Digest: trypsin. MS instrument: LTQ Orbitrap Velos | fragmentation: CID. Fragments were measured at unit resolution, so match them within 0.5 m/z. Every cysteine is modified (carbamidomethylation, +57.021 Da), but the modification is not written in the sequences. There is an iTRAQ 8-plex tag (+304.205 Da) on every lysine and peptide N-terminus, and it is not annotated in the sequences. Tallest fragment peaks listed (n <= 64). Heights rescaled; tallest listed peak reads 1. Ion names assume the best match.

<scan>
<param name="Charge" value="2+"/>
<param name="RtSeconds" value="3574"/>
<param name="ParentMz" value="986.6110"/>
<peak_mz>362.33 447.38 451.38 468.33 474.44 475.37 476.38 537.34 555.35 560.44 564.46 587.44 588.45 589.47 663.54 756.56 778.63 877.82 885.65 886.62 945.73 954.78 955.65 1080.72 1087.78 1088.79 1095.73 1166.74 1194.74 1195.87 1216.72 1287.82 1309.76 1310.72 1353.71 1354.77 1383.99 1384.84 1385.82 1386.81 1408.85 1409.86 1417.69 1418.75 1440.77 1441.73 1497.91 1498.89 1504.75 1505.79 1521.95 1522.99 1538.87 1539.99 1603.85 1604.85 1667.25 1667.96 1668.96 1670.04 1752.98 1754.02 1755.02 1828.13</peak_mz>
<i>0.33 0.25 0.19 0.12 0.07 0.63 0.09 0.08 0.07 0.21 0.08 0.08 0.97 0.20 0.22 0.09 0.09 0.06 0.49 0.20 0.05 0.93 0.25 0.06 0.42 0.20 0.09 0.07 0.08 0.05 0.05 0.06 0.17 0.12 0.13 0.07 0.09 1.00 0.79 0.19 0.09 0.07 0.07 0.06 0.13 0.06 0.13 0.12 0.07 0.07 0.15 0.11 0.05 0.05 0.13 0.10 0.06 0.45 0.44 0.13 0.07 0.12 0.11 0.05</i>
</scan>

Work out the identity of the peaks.
  451.38 y1
  564.46 y2
  663.54 y3
  778.63 y4
  1087.78 y7
  1216.72 y8
  1287.82 y9
  1384.84 y10
  1497.91 y11
  362.33 b1
  475.37 b2
  588.45 b3
  756.56 b5
  885.65 b6
  1095.73 b8
  1194.74 b9
  1309.76 b10
  1408.85 b11
  1521.95 b12
  447.38 a2
  560.44 a3
  1166.74 a9
  476.38 b2 isotope
  589.47 b3 isotope
  886.62 b6 isotope
  1088.79 y7 isotope
  1195.87 b9 isotope
  1310.72 b10 isotope
  1385.82 y10 isotope
  1409.86 b11 isotope
  1498.89 y11 isotope
  1522.99 b12 isotope

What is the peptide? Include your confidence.
* GLLPAEPIVDVLK (confidence 90%)

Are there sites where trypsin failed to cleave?
None were missed.

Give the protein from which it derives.
Transforming, acidic coiled-coil containing protein 3 (Tacc3, A0A8I5Y652, Rattus norvegicus), residues 485 to 497.

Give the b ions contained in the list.
b1, b2, b3, b5, b6, b8, b9, b10, b11 and b12.

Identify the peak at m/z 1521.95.
Assignment for m/z 1521.95: b12, i.e. the first 12 residues (GLLPAEPIVDVL), charge 1+.